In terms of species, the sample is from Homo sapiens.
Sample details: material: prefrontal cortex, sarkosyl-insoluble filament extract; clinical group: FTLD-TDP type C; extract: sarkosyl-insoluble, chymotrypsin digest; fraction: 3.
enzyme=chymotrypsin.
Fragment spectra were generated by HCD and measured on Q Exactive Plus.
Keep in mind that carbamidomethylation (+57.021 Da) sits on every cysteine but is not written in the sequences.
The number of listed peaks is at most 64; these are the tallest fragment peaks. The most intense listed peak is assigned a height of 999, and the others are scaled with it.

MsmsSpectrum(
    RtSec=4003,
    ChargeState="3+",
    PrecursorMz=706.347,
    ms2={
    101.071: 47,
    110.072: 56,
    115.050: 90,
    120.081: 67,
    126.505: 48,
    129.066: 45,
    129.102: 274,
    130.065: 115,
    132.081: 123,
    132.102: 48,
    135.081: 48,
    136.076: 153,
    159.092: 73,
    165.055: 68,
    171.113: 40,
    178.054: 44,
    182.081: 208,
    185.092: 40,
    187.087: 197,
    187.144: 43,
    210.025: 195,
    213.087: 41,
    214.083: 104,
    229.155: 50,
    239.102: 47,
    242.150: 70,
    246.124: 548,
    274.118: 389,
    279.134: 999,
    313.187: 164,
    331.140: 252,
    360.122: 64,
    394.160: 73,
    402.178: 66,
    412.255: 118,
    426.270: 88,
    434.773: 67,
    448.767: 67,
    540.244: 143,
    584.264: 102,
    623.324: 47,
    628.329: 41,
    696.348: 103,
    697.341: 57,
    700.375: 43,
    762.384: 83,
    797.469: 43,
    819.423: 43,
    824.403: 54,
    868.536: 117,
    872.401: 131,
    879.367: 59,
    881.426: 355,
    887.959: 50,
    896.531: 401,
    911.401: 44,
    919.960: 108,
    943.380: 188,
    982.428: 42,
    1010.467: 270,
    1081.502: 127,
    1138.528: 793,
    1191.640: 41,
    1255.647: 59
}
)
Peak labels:
* 182.081 = y1
* 279.134 = y2
* 394.160 = y3
* 797.469 = b7
* 896.531 = b8
* 448.767 = b8 2+
* 1255.647 = b11
* 628.329 = b11 2+
* 762.384 = b14 2+
* 919.960 = b17 2+
* 120.081 = b2-NH3 2+
* 868.536 = a8
* 360.122 = internal PM(+15.99)D
* 584.264 = internal PNGLSD
* 136.076 = immonium Y
Leading candidate: VRDAKNLVPM(+15.99)DPNGLSDPY (prob. 0.90)
Matched intensity: 29%; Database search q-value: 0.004; Protein: Protein kinase C beta type (PRKCB, P05771); Position in protein: 177-195; Species: Homo sapiens; Residues whose order the peaks leave open: V1-L7, P9-D11, P12-G14, L15-S16
Probably mixed in: SWGAEGQRPGFGY/2 at m/z 706.32, with y2 239.102, b2 274.118, b3 331.140, b4 402.178, y5 540.244, y6 696.348, y7 824.403, b8 872.401, y8 881.426, y9 1010.467, y10 1081.502, y11 1138.528